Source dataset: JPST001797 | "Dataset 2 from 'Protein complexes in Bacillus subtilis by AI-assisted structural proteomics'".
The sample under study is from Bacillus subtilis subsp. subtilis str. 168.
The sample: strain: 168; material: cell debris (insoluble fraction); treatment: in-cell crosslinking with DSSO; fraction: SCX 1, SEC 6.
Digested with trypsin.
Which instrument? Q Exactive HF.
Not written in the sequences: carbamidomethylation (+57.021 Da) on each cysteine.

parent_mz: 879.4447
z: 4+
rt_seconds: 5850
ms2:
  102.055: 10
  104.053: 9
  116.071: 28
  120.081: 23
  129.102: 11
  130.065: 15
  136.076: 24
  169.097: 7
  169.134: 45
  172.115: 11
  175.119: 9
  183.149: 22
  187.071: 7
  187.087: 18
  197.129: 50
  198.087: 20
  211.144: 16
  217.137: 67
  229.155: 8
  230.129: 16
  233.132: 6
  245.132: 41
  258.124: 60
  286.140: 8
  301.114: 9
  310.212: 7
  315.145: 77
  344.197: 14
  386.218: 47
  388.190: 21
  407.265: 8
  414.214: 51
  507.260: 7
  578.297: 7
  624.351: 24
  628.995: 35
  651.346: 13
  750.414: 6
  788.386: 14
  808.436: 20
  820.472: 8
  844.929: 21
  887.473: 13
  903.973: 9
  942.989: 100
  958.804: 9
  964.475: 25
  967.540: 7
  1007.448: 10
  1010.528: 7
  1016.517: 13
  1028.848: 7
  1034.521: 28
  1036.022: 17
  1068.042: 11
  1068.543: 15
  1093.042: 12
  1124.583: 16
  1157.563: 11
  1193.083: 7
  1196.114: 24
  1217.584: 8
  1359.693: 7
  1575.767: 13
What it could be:
- AWGVPIPVFYAENGEPVITDETIEHVSELFR (0.99)
PTMs: none
Monoisotopic mass: 3513.7456 Da
Precursor mass error: +1.2 ppm
Explained intensity: 68%
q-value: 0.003
Protein: Isoleucine--tRNA ligase (ileS, Q45477)
Neutral mass: 3513.750 Da
Stretches of unproven order: A1-W2, P5-I6, P7-V8, G14-E15, P16-V17, T19-D20, E21-I23, S27-F30
Annotated peaks: 942.989 [y16 2+] | 315.145 [b3] | 258.124 [b2] | 414.214 [b4] | 197.129 [int VP] | 386.218 [a4] | 169.134 [int VP-CO] | 628.995 [y16 3+] | 1034.521 [y27 3+] | 964.475 [y25 3+] | 136.076 [immonium Y] | 624.351 [b6] | 120.081 [immonium F] | 183.149 [int PI-CO] | 844.929 [y14 2+] | 1036.022 [y18 2+] | 230.129 [a2] | 211.144 [int PI] | 344.197 [int PVF] | 788.386 [y13 2+] | 651.346 [y5] | 1575.767 [y13] | 1016.517 [y8] | 887.473 [y7] | 1093.042 [y19 2+] | 1157.563 [y20 2+] | 102.055 [immonium E] | 175.119 [y1] | 301.114 [int ENG] | 407.265 [int VPIP] | 820.472 [b8] | 187.071 [int GE] | 1193.083 [y21 2+] | 578.297 [int PVFYA] | 310.212 [int VPI] | 967.540 [b9] | 1359.693 [y11] | 507.260 [int PVFY] | 750.414 [y6]